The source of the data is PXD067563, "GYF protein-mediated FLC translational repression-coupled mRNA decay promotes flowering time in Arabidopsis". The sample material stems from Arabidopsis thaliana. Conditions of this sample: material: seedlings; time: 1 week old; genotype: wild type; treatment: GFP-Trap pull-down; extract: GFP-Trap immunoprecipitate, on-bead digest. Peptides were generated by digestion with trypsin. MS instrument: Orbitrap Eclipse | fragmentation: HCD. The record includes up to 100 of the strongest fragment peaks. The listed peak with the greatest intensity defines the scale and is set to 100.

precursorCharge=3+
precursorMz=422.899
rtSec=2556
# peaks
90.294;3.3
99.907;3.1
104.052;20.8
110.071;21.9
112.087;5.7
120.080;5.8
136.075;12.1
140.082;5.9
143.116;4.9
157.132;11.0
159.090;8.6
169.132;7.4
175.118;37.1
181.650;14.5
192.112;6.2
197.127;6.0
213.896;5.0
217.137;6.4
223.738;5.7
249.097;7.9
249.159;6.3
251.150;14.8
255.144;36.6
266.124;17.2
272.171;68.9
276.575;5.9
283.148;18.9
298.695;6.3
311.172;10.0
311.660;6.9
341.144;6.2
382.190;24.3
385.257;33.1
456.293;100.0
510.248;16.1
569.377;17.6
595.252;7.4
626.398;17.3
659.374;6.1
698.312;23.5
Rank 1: MLHQMGLALPR
Probability correct: 99%
Formula: C55H95N17O13S2
Monoisotopic mass: 1265.6737 Da
Bonds covered: 8 of 10
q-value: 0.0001
Measured neutral mass: 1265.675 Da
Residues the ladder does not order: M1-H3
Peaks accounted for: 104.052 (immonium M), 110.071 (immonium H), 112.087 (immonium R-NH3), 175.118 (y1), 217.137 (a2), 251.150 (int LH), 255.144 (y2-NH3), 266.124 (int HQ), 272.171 (y2), 341.144 (b6-NH3++), 382.190 (b3), 385.257 (y3), 456.293 (y4), 510.248 (b4), 569.377 (y5), 626.398 (y6), 698.312 (b6)